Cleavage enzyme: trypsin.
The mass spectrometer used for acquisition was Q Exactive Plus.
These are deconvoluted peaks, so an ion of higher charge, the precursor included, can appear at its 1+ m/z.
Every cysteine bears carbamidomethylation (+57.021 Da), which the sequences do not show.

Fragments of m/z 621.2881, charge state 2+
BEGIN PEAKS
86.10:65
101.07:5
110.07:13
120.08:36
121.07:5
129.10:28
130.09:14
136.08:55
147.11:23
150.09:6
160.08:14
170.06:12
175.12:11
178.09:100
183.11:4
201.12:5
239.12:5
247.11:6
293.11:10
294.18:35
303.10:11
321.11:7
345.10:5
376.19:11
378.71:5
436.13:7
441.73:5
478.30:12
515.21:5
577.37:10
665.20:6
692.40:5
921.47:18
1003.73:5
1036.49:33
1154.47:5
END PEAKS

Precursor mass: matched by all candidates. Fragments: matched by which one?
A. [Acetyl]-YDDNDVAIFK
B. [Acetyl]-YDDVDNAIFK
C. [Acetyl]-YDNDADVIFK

Select A ([Acetyl]-YDDNDVAIFK). b and y ions that find a matching peak: 10 for A, 7 for B and 6 for C.

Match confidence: very likely, 85%
Matched peaks:
178.09 a1
86.10 imm(L/I)
136.08 imm(Y)
120.08 imm(F)
294.18 y2
1036.49 y9
129.10 y1-H2O
147.11 y1
921.47 y8
130.09 y1-NH3
478.30 y4
303.10 b2-H2O
293.11 a2
577.37 y5
436.13 b3
321.11 b2
665.20 b5
692.40 y6
345.10 internal DDN